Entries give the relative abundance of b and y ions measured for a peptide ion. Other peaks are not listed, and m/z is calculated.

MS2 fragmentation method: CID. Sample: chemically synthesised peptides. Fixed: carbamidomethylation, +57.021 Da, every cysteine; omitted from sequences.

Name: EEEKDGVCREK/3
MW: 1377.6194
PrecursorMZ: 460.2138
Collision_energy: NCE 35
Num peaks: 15
147.113 9 y1
259.092 14 b2
296.647 4 y4(2+)
374.692 100 y6(2+)
388.135 10 b3
394.177 9 b7(2+)
432.206 7 y7(2+)
432.257 7 y3
496.253 28 y8(2+)
560.774 27 y9(2+)
592.287 28 y4
616.764 7 b10(2+)
631.257 15 b5
748.377 5 y6
787.347 11 b7

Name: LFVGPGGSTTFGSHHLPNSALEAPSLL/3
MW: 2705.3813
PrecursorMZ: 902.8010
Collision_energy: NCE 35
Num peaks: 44
261.160 2 b2
332.218 1 y3
360.228 1 b3
417.250 5 b4
429.271 13 y4
500.308 7 y5
514.302 5 b5
571.324 3 b6
628.345 1 b7
629.350 3 y6
673.330 5 b14(2+)
681.375 3 y13(2+)
715.377 6 b8
741.860 1 b15(2+)
742.435 4 y7
798.402 4 b16(2+)
813.472 1 y8
816.425 19 b9
821.931 11 y16(2+)
846.928 5 b17(2+)
895.465 1 y17(2+)
917.473 1 b10
947.466 10 b19(2+)
982.984 3 b20(2+)
996.513 2 y19(2+)
1014.547 3 y10
1039.526 16 b21(2+)
1040.029 16 y20(2+)
1064.541 1 b11
1068.540 5 y21(2+)
1097.050 5 y22(2+)
1104.048 33 b22(2+)
1111.599 2 y11
1121.563 2 b12
1139.566 100 b23(2+)
1145.577 43 y23(2+)
1174.088 64 y24(2+)
1188.093 1 b24(2+)
1208.595 1 b13
1223.622 53 y25(2+)
1224.683 14 y12
1288.151 9 b26(2+)
1361.742 1 y13
1595.797 1 b16

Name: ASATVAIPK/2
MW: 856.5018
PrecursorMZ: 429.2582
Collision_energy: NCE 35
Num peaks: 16
147.113 2 y1
159.076 21 b2
230.114 4 b3
244.166 100 y2
264.181 1 y5(2+)
331.161 14 b4
350.224 25 y7(2+)
357.250 28 y3
393.740 19 y8(2+)
501.267 15 b6
527.355 32 y5
614.351 38 b7
628.403 48 y6
699.440 89 y7
711.404 2 b8
786.472 3 y8

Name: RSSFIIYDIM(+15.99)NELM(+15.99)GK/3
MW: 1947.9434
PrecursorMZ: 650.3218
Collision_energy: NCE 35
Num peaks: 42
204.134 15 y2
244.140 4 b2
296.166 1 b5(2+)
297.152 1 y5(2+)
331.172 2 b3
351.170 26 y3
352.708 6 b6(2+)
354.173 1 y6(2+)
427.691 8 y7(2+)
434.240 9 b7(2+)
464.254 20 y4
478.241 6 b4
484.233 26 y8(2+)
491.753 10 b8(2+)
541.746 23 y9(2+)
548.295 27 b9(2+)
591.325 31 b5
593.296 20 y5
621.813 85 b10(2+)
623.278 79 y10(2+)
678.834 3 b11(2+)
679.820 12 y11(2+)
704.409 53 b6
707.339 40 y6
736.362 4 y12(2+)
743.356 45 b12(2+)
799.898 33 b13(2+)
809.896 1 y13(2+)
853.412 3 y14(2+)
854.375 59 y7
867.472 22 b7
873.415 100 b14(2+)
901.926 16 b15(2+)
967.459 6 y8
982.499 37 b8
1082.486 15 y9
1095.583 9 b9
1242.619 2 b10
1245.549 7 y10
1356.662 1 b11
1358.633 1 y11
1485.704 1 b12

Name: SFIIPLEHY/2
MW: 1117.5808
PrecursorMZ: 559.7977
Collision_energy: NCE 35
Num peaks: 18
182.081 1 y1
235.108 21 b2
281.137 1 y4(2+)
319.140 1 y2
329.663 2 y5(2+)
348.192 48 b3
386.205 1 y6(2+)
442.747 7 y7(2+)
448.183 1 y3
461.276 46 b4
469.261 2 b8(2+)
516.282 1 y8(2+)
658.320 100 y5
671.413 1 b6
771.404 39 y6
800.455 1 b7
884.488 32 y7
937.514 2 b8

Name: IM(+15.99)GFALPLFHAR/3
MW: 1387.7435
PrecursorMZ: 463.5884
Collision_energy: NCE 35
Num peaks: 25
175.119 1 y1
192.111 1 y3(2+)
246.156 3 y2
261.127 8 b2
265.645 3 y4(2+)
318.148 1 b3
322.187 1 y5(2+)
370.714 51 y6(2+)
383.215 9 y3
427.256 7 y7(2+)
530.283 21 y4
536.254 15 b5
536.309 15 y9(2+)
564.819 100 y10(2+)
607.823 1 b11(2+)
638.337 19 y11(2+)
643.367 5 y5
649.338 18 b6
740.420 30 y6
746.391 1 b7
853.504 1 y7
859.475 3 b8
924.541 1 y8
1006.543 1 b9
1071.610 1 y9

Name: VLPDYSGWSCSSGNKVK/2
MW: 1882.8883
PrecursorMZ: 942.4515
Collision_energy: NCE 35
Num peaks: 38
310.213 1 b3
374.276 1 y3
425.239 1 b4
440.221 1 y8(2+)
483.737 1 y9(2+)
488.319 1 y4
545.341 1 y5
588.303 1 b5
605.288 1 y11(2+)
632.373 1 y6
648.804 1 y12(2+)
675.335 1 b6
719.405 2 y7
730.335 15 y13(2+)
732.356 1 b7
787.849 1 y14(2+)
819.865 1 b15(2+)
836.375 100 y15(2+)
869.399 2 b16(2+)
879.435 3 y8
892.917 5 y16(2+)
918.436 2 b8
966.467 6 y9
1005.468 1 b9
1152.547 2 y10
1165.498 1 b10
1209.568 4 y11
1252.530 1 b11
1296.600 5 y12
1339.562 1 b12
1396.584 1 b13
1459.663 2 y13
1510.627 1 b14
1574.690 1 y14
1638.722 1 b15
1671.743 3 y15
1737.790 1 b16
1784.827 1 y16

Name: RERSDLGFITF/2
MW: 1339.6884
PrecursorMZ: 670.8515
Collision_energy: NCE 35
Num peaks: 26
267.134 23 y2
286.151 22 b2
322.659 71 b5(2+)
379.201 7 b6(2+)
380.218 5 y3
407.712 13 b7(2+)
442.252 28 b3
481.246 60 b8(2+)
527.286 3 y4
528.280 6 y9(2+)
529.284 25 b4
537.788 89 b9(2+)
584.308 4 y5
588.312 75 b10(2+)
592.801 5 y10(2+)
644.311 100 b5
697.392 20 y6
757.395 6 b6
812.419 1 y7
814.417 6 b7
899.451 4 y8
961.485 6 b8
1055.552 22 y9
1074.569 4 b9
1175.617 8 b10
1184.595 7 y10